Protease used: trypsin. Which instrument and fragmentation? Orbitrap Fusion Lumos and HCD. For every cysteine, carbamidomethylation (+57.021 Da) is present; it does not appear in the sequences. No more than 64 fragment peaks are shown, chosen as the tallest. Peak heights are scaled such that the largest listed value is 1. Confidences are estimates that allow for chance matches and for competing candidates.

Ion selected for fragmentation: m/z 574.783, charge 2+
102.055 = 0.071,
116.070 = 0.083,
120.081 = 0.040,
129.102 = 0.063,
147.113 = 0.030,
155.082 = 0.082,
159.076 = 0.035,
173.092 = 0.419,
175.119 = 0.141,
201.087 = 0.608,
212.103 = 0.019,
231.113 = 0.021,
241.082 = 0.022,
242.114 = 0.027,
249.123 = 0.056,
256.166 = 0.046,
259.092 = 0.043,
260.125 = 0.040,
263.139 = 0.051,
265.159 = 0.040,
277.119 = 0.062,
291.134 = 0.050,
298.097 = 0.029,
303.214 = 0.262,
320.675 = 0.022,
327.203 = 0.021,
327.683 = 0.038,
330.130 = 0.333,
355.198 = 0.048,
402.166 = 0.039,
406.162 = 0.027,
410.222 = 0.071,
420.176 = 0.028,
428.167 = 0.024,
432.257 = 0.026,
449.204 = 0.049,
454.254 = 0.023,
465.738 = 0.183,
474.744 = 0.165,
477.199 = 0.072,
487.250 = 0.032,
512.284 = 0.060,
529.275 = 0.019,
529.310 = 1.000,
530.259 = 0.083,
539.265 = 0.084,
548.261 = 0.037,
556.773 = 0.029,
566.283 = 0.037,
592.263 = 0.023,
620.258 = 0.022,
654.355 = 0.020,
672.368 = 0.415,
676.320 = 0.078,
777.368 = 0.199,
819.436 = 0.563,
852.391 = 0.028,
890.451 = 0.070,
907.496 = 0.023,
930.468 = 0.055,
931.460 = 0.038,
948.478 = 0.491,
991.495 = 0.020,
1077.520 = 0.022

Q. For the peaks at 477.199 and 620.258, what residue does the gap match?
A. A residue mass of 143.058, that of glutamate (E) with methylation, matches the observed gap of 143.059.

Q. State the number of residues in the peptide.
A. Length: 9 residues.

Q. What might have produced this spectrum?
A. AEEFE[+14.0157]PEKR [fairly high, 90%]

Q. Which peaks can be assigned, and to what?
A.
immonium E: 102.06
immonium F: 120.08
a(2): 173.09
y(1): 175.12
b(2): 201.09
internal-EE-H2O: 241.08
internal-EF-CO: 249.12
internal-EE: 259.09
internal-FE[+14.0157]-CO: 263.14
y(4)^2+: 265.16
internal-EF: 277.12
internal-FE[+14.0157]: 291.13
y(2): 303.21
y(5)-H2O^2+: 327.68
b(3): 330.13
internal-PEK: 355.20
internal-EFE[+14.0157]-H2O: 402.17
internal-EEF: 406.16
y(6)^2+: 410.22
internal-EFE[+14.0157]: 420.18
y(3): 432.26
a(4): 449.20
y(7)-H2O^2+: 465.74
y(7)^2+: 474.74
b(4): 477.20
y(4)-NH3: 512.28
y(4): 529.31
y(8)-H2O^2+: 530.26
y(8)^2+: 539.27
a(5): 592.26
b(5): 620.26
y(5)-H2O: 654.36
y(5): 672.37
y(6): 819.44
y(7)-H2O: 930.47
y(7)-NH3: 931.46
y(7): 948.48
y(8): 1077.52